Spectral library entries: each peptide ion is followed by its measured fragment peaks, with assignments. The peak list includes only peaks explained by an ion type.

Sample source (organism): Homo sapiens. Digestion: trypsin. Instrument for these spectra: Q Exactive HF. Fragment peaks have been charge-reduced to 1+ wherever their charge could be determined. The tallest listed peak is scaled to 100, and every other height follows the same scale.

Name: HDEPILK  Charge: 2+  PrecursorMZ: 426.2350
102.06(6) (imm E)|110.07(100) (imm H)|129.10(62) (y_1-H2O)|130.09(47) (y_1-NH3)|147.11(62) (y_1)|253.09(31) (b_2)|260.20(19) (y_2)|342.13(6) (DEP internal)|364.12(14) (b_3-H2O)|382.14(34) (b_3)
470.33(10) (y_4)|479.19(16) (b_4)|564.28(12) (a_5)|592.27(50) (b_5)|677.36(6) (a_6)|705.36(11) (b_6)|714.40(12) (y_6)|851.46(57) (precursor)
Assignment confidence: 0.99